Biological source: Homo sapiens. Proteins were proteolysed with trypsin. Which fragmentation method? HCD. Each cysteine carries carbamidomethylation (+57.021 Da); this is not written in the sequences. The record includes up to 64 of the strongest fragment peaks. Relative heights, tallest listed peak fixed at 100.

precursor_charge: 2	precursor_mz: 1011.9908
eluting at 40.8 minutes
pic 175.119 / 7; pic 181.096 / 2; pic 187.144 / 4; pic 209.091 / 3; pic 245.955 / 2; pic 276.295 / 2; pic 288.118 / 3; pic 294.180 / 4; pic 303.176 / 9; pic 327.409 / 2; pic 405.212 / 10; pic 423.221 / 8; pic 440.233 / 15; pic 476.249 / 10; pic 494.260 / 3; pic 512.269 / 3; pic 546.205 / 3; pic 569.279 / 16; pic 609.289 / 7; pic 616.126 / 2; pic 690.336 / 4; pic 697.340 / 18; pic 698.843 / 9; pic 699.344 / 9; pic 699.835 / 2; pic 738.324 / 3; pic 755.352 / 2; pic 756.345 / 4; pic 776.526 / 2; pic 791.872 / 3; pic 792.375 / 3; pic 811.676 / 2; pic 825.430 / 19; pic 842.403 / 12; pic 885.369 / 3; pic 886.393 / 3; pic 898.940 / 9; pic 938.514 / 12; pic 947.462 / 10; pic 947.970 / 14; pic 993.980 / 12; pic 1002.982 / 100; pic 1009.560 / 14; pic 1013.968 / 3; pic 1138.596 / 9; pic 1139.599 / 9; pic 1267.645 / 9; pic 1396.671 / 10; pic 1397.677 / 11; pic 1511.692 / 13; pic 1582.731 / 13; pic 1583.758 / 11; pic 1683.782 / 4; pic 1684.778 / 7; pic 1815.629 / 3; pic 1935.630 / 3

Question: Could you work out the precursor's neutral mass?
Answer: 2021.967 Da, obtained as 2 × (m/z − 1.00728).

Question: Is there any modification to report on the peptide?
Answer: No modification to report.

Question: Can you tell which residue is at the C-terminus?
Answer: It is arginine (R).

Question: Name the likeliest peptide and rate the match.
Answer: EPLTADEEEALKQEHQR
How sure: 99%
Next best: -

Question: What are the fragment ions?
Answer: y1 175.119; y2 303.176; y3 440.233; y4 569.279; y5 697.340; y6 825.430; y7 938.514; y8 1009.560; y9 1138.596; y10 1267.645; y11 1396.671; y11++ 698.843; y12 1511.692; y13 1582.731; y13++ 791.872; y14 1683.782; y14++ 842.403; y15++ 898.940; y16++ 947.462; b5 512.269; b7 756.345; b8 885.369; b14 1583.758; b14++ 792.375; y11-NH3++ 690.336; b2-H2O 209.091; b4-H2O 423.221; b5-H2O 494.260; b6-H2O 609.289; b7-H2O 738.324; p-H2O++ 1002.982; int TAD 288.118; y11++ isotope 699.344; y16++ isotope 947.970; y9 isotope 1139.599; y11 isotope 1397.677; y14 isotope 1684.778